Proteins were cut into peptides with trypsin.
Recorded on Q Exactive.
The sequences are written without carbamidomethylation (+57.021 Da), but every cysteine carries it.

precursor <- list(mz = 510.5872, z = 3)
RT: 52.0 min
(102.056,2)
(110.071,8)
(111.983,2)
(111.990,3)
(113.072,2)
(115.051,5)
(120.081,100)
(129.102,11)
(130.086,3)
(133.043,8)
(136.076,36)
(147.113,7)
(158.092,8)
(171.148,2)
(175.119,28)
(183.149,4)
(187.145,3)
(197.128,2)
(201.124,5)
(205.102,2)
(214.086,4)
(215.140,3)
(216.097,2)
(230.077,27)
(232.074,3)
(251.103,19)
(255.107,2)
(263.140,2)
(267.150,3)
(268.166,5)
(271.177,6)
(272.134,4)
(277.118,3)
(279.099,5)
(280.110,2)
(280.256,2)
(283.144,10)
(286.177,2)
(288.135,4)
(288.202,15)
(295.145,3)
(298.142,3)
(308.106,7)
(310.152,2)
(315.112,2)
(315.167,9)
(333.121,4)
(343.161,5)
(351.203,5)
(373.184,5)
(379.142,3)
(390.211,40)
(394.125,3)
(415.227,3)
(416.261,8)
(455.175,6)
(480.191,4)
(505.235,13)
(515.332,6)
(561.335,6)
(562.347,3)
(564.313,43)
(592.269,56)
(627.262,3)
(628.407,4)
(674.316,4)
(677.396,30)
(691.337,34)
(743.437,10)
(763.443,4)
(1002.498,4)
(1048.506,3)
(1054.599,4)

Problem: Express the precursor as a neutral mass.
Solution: Take the m/z, subtract 1.00728, multiply what remains by 3, and you get 1528.740 Da.

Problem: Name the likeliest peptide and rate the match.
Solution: ITACFFVVSDTNR
Posterior probability: 99%

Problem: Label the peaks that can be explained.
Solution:
ion	m/z
y(1)	175.119
y(3)	390.211
y(4)	505.235
y(5)	592.269
y(6)	691.337
b(2)	215.140
b(3)	286.177
y(1)-NH3	158.092
y(2)-NH3	272.134
y(3)-NH3	373.184
y(6)-NH3	674.316
b(2)-H2O	197.128
b(3)-H2O	268.166
a(2)	187.145
int. TN	216.097
int. AC	232.074
int. FF-CO	267.150
int. CF-CO	280.110
int. FF	295.145
int. CF	308.106
int. TAC-H2O	315.112
int. TAC	333.121
int. ACF	379.142
int. CFF	455.175
int. TACF	480.191
imm(F)	120.081
imm(C(cam))	133.043
Looks chimeric with: GGDLIFEIR, 2+, precursor 510.28. Ions: b(2) 115.051, b(3) 230.077, y(2) 288.202, b(4) 343.161, y(4) 564.313, y(5) 677.396